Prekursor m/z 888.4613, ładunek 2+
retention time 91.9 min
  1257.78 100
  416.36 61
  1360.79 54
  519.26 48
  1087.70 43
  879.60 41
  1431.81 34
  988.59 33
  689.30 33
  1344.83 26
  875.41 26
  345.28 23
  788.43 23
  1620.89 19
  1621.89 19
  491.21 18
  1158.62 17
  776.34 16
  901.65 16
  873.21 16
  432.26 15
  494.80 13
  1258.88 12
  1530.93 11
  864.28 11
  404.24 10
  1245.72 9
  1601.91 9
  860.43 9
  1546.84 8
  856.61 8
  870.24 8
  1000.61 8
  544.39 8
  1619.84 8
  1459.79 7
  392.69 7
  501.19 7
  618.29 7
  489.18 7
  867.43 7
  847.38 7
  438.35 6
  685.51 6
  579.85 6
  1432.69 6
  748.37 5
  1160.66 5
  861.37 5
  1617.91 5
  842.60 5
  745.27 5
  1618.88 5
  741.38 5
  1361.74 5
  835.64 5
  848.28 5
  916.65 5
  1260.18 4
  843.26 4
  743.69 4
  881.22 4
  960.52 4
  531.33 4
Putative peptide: (+229.16)-DSSPC(+57.02)VLVASDVAAR
Confidence: very strong
Mods: a TMT 6/10/11-plex tag on the N-terminus and carbamidomethylation on C5 | Elemental formula: C71[13C]4H127N20[15N]O26S | Intensity explained: 76% | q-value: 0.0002 | Protein: ATP-dependent RNA helicase (PAPYR_8558, A0ABQ8UAC5) | Position in protein: 626-640 | Measured neutral mass: 1774.908 Da | Stretches of unproven order: none
Assignments: 416.36 = y4 | 531.33 = y5 | 618.29 = y6 | 689.30 = y7 | 788.43 = y8 | 901.65 = y9 | 1000.61 = y10 | 1160.66 = y11 | 1257.78 = y12 | 1344.83 = y13 | 1431.81 = y14 | 345.28 = b1 | 432.26 = b2 | 519.26 = b3 | 776.34 = b5 | 875.41 = b6 | 988.59 = b7 | 1087.70 = b8 | 1158.62 = b9 | 1245.72 = b10 | 1360.79 = b11 | 1459.79 = b12 | 1530.93 = b13 | 1601.91 = b14 | 404.24 = a2 | 491.21 = a3 | 748.37 = a5 | 847.38 = a6 | 960.52 = a7 | 879.60 = prec-H2O++ | 1258.88 = y12 M+1 | 1361.74 = b11 M+1 | 1432.69 = y14 M+1

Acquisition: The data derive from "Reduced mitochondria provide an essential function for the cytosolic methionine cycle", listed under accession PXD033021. The specimen is from Paratrimastix pyriformis. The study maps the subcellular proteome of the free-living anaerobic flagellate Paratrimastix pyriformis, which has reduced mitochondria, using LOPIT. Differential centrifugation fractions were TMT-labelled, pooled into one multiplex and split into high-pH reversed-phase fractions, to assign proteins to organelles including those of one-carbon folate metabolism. Conditions of this sample: material: cells; tmt channels: differential centrifugation subcellular fractions (LOPIT). The digesting enzyme was trypsin. Mass spectrometer Orbitrap Fusion, fragmentation CID. Fragment m/z values are accurate only to about 0.5.